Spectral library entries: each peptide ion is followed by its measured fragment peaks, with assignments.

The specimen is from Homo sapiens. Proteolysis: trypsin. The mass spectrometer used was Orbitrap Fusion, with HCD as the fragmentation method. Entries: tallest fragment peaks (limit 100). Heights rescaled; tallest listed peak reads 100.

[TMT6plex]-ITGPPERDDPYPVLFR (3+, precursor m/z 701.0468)
(120.080 31) "imm. F"
(136.075 21) "imm. Y"
(155.082 3) "internal-GP"
(158.092 9) "y1-NH3"
(169.133 9) "internal-PV-CO"
(175.118 37) "y1"
(176.160 4)
(188.160 5)
(190.097 5)
(197.128 9) "internal-PV"
(216.098 3)
(226.260 11)
(226.290 5)
(227.104 3) "internal-PE"
(230.170 58) "cleaved tag"
(233.128 5) "internal-PY-CO"
(248.181 11)
(261.122 6) "internal-PY"
(299.693 4)
(305.161 7) "y2-NH3"
(310.210 5) "internal-PVL"
(315.259 17) "a1"
(322.187 4) "y2"
(343.253 16) "b1"
(352.693 4)
(376.274 23)
(418.246 4) "y3-NH3"
(435.271 3) "y3"
(444.298 7) "b2"
(457.252 3)
(457.279 3) "internal-PVLF"
(458.278 9)
(470.759 4)
(473.327 7) "a3"
(486.267 3)
(489.357 4)
(490.787 4) "b7^2"
(491.297 3)
(500.309 3)
(501.323 38) "b3"
(505.321 3)
(507.316 3)
(512.311 5)
(528.351 3)
(534.340 5) "y4"
(548.300 13) "b8^2"
(557.345 7)
(558.336 3)
(569.818 19)
(583.806 3)
(596.810 4) "b9-H2O^2"
(601.318 3)
(605.815 82) "b9^2"
(614.360 7) "y5-NH3"
(631.387 22) "y5"
(635.369 4)
(639.327 3) "y10^2"
(640.386 6)
(654.338 5) "b10^2"
(670.345 4)
(670.839 8)
(693.272 5)
(704.383 4)
(717.397 3) "internal-PYPVLF"
(720.420 3)
(721.872 6)
(735.872 19) "b11^2"
(739.447 8)
(742.463 4)
(767.333 4)
(784.404 9) "b12^2"
(786.366 11)
(801.419 4)
(803.456 5)
(816.435 3)
(824.474 4) "b6"
(825.464 3)
(833.934 9) "b13^2"
(834.447 7)
(866.483 3)
(868.378 8)
(874.483 5) "y7-NH3"
(879.950 5) "y15^2"
(891.507 100) "y7"
(897.453 3)
(899.455 8)
(942.465 3)
(963.493 3)
(972.509 9)
(981.494 4)
(982.511 3)
(1006.531 4) "y8"
(1014.485 6)
(1052.490 4)
(1053.492 11)
(1056.505 7)
(1121.567 3) "y9"
(1161.544 7)
(1193.604 5) "b9-NH3"
(1443.724 3)
ID confidence: very high, 99%